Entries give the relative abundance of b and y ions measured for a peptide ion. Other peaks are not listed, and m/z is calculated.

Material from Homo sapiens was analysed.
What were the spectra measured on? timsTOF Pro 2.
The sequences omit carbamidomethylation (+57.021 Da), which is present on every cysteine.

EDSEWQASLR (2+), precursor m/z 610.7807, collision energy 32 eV
332.109,0.50 b3
375.235,0.85 y3
446.272,0.44 y4
461.151,0.99 b4
574.331,1.00 y5
647.231,0.22 b5
760.410,0.71 y6
889.453,0.46 y7
976.485,0.51 y8
1091.512,0.46 y9

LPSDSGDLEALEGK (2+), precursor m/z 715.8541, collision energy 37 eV
413.203,0.57 b4
446.261,0.79 y4
517.298,0.76 y5
646.341,0.71 y6
672.284,0.68 b7
759.425,0.65 y7
785.368,0.60 b8
874.452,0.62 y8
914.410,0.52 b9
931.473,0.64 y9
985.447,0.62 b10
1018.505,0.41 y10
1098.531,1.00 b11
1133.532,0.66 y11
1220.564,0.80 y12
1227.574,0.59 b12
1317.617,0.46 y13

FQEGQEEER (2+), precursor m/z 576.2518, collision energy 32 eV
304.162,0.89 y2
562.247,0.98 y4
690.305,0.49 y5
747.327,1.00 y6
876.369,0.64 y7
1004.428,0.75 y8

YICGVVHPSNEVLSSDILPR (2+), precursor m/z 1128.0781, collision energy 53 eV
272.172,0.55 y2
437.185,0.27 b3
494.207,0.73 b4
498.340,0.71 y4
593.275,1.00 b5
692.344,0.29 b6
787.431,0.43 y7
829.403,0.31 b7
900.515,0.46 y8
1128.626,0.10 y10
1426.754,0.30 y13

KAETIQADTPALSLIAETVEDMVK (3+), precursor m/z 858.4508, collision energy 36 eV
377.222,0.53 y3
479.746,0.76 b9 2+
492.249,0.38 y4
511.247,0.67 y9 2+
543.314,0.64 b5
563.791,0.96 b11 2+
567.789,0.06 y10 2+
620.333,0.86 b12 2+
621.291,0.86 y5
624.331,0.68 y11 2+
663.849,1.00 b13 2+
671.372,0.53 b6
720.360,0.16 y6
720.391,0.61 b14 2+
776.933,0.70 b15 2+
812.451,0.49 b16 2+
821.407,0.74 y7
857.436,0.07 b8
876.973,0.99 b17 2+
950.450,0.75 y8
958.484,0.62 b9
1016.019,0.45 y19 2+
1021.487,0.57 y9
1041.552,0.65 b20 2+
1126.574,0.52 b11
1134.571,0.66 y10
1214.120,0.70 b23 2+
1239.658,0.52 b12
1326.690,0.43 b13
1334.687,0.32 y12

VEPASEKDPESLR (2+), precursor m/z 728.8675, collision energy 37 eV
375.235,0.39 y3
504.278,0.61 y4
601.330,1.00 y5
716.357,0.35 y6
844.452,0.28 y7
856.405,0.45 b8
953.457,0.37 b9
973.495,0.21 y8
1060.527,0.41 y9
1082.500,0.09 b10
1228.617,0.39 y11